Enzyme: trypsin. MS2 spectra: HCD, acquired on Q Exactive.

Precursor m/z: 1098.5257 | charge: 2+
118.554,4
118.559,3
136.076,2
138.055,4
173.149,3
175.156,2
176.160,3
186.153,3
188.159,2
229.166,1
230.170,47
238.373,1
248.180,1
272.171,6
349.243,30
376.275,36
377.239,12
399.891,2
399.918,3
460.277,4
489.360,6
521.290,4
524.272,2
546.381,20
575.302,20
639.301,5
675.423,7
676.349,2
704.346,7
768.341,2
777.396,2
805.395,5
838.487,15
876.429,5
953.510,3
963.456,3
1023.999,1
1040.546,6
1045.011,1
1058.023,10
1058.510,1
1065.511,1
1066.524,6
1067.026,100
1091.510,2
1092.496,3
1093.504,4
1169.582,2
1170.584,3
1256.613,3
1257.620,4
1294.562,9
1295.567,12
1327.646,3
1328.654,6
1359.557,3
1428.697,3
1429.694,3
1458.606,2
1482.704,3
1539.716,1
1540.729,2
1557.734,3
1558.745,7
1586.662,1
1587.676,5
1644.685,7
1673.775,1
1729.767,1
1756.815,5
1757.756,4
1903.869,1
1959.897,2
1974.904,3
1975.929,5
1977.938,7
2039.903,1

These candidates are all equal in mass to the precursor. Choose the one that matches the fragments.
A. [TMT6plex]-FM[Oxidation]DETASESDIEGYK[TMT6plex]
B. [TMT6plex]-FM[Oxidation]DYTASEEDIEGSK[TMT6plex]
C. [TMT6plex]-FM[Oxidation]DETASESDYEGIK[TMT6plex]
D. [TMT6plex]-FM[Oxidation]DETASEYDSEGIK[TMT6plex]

(C)
Matched b and y ions: 13 for A, 5 for B, 16 for C and 14 for D.

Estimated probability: 99%
Interpreted peaks: 136.076 = Y immonium | 230.170 = tag ion | 349.243 = a1 | 376.275 = y1 | 377.239 = b1 | 460.277 = b2-CH4SO | 489.360 = y2 | 524.272 = b2 | 546.381 = y3 | 575.302 = b3-CH4SO | 639.301 = b3 | 675.423 = y4 | 704.346 = b4-CH4SO | 768.341 = b4 | 805.395 = b5-CH4SO | 838.487 = y5 | 876.429 = b6-CH4SO | 953.510 = y6 | 963.456 = b7-CH4SO | 1040.546 = y7 | 1066.524 = precursor-CH4SO^2 | 1092.496 = b8-CH4SO | 1093.504 = b8-CH4SO M+1 | 1169.582 = y8 | 1170.584 = y8 M+1 | 1256.613 = y9 | 1257.620 = y9 M+1 | 1294.562 = b10-CH4SO | 1295.567 = b10-CH4SO M+1 | 1327.646 = y10 | 1428.697 = y11 | 1429.694 = y11 M+1 | 1539.716 = y12-H2O | 1540.729 = y12-NH3 | 1557.734 = y12 | 1586.662 = b12-CH4SO